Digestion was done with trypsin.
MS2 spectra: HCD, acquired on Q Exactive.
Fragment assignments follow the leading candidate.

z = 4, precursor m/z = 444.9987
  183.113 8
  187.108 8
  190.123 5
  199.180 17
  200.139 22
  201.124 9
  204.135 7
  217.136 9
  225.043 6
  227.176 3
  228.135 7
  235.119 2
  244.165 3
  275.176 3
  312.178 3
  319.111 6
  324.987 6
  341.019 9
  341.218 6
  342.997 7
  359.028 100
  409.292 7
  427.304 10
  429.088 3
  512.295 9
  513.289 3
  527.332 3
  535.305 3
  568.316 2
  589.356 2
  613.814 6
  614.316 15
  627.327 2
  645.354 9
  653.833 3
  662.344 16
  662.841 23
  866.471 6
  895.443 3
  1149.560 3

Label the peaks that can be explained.
199.180 a2, 227.176 b2, 312.178 y2, 341.218 b3, 512.295 y4, 613.814 y10++, 627.327 y5, 653.833 y11-NH3++, 662.344 y11++, 662.841 y11++ isotope, 895.443 y7-NH3

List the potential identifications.
IINLPSNLERDTVHR [0.99]

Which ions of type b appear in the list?
b2 and b3.

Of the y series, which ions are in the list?
y2, y4, y5, y10 and y11.

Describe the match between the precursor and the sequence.
Since the calculated m/z is 444.9983, the error works out to +0.8 ppm.

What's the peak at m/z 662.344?
At m/z 662.344 the ion is y11++, which denotes the last 11 residues (PSNLERDTVHR), charge 2+.